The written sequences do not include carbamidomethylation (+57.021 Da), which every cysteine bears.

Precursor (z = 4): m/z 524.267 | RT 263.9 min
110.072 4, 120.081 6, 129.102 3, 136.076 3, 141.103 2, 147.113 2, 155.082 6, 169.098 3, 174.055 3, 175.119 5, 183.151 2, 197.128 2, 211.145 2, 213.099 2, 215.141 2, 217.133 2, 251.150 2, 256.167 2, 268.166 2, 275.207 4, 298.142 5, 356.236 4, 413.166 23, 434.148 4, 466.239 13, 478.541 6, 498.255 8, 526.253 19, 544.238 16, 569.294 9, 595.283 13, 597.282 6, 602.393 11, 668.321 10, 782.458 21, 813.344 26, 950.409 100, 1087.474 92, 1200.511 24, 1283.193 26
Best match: IPAEDLAALIHHW[Dioxidation]ESGFR
Estimated confidence: uncertain, 40%
Not ruled out: none found
Neutral mass: 2093.039 Da
Peak assignments: 110.072 is immonium H, 120.081 is immonium F, 141.103 is internal-PA-CO, 169.098 is internal-PA, 175.119 is y1, 183.151 is a2, 211.145 is b2, 251.150 is internal-IH, 256.167 is internal-LAA, 298.142 is y5++, 413.166 is internal-PAED, 466.239 is y4, 498.255 is a5, 526.253 is b5, 544.238 is y8++, 595.283 is y5, 813.344 is y6, 950.409 is y7, 1087.474 is y8

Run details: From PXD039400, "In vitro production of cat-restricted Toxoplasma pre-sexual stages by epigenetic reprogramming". The study covers Homo sapiens and Toxoplasma gondii RH. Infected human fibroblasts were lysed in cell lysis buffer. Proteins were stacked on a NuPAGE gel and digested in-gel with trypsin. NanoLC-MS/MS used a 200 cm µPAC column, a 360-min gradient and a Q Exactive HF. Recorded for this sample: strain: RH AP2XII-1 mAID / AP2XI-2 mAID; material: infected human foreskin fibroblast cells; genotype: AP2XII-1 and AP2XI-2 conditional double knockdown (auxin-inducible degron); treatment: indole-3-acetic acid (AP2 depletion); time: 48 h; medium: DMEM with 10% fetal bovine serum. Digestion was done with trypsin. Which instrument? Q Exactive HF.